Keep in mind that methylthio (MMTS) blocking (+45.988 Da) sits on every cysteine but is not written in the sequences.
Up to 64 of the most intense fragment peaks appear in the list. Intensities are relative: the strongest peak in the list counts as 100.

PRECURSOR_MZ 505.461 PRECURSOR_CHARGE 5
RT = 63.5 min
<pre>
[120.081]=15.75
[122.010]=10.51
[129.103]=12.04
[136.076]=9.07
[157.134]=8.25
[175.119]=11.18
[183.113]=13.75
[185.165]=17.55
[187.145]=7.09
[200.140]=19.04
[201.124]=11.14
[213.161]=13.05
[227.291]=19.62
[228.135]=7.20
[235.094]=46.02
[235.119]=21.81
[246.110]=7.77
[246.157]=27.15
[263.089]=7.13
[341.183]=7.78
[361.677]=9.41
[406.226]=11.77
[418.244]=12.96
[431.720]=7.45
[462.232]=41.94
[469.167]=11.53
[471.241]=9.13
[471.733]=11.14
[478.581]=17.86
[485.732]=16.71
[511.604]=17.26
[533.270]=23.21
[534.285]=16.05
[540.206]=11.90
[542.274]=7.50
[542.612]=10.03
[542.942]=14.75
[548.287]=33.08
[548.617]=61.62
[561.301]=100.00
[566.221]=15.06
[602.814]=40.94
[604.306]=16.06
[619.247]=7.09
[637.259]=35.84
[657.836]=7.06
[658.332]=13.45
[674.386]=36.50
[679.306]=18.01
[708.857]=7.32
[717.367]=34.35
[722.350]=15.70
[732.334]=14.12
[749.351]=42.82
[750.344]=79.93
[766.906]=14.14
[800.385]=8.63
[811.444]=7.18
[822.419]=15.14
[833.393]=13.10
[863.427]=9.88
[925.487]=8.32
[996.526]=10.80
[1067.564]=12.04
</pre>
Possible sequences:
1) IPHSEDAIQVTQHAANHLVSEAR (99%)
Molecular formula: C107H171N35O36
Matched intensity: 62%
Bonds covered: 15 of 22
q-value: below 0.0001
Observed mass: 2522.269 Da
Order not fixed by the main ion series: I1-D6, T11-Q12, S20-E21
Marked peaks: y1 +R = 175.119; y2 +A = 246.157; y4 +SE = 462.232; y5 +V = 561.301; y6 +L = 674.386; y7 +H = 811.444; y7 2+ = 406.226; y8 +N = 925.487; y9 +A = 996.526; y10 +A = 1067.564; y10 2+ = 534.285; y11 2+ +H = 602.814; y13 2+ +TQ = 717.367; y13 3+ = 478.581; y14 2+ +V = 766.906; y14 3+ = 511.604; b6 = 679.306; b7 +A = 750.344; b8 +I = 863.427; y12-H2O 2+ = 657.836; y12-NH3 2+ = 658.332; y13-NH3 2+ = 708.857; y15-NH3 2+ = 822.419; b7-H2O = 732.334; a7 = 722.350; internal VT-H2O = 183.113; internal LV-CO = 185.165; internal QV-CO = 200.140; internal VT = 201.124; internal LV = 213.161; internal QV = 228.135; internal PH = 235.119; internal HSED = 469.167; internal PHSED = 566.221; internal PHSEDA = 637.259

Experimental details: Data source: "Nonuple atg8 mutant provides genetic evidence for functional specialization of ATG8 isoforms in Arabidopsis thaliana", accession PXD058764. Sample species: Arabidopsis thaliana. Recorded for this sample: strain: Col-0; material: seedlings, 7-day-old; extract: streptavidin pull-down of biotinylated proteins, on-bead trypsin digest. Digestion protease: trypsin. The measurements used Orbitrap Exploris 480 as the mass spectrometer and HCD for fragmentation.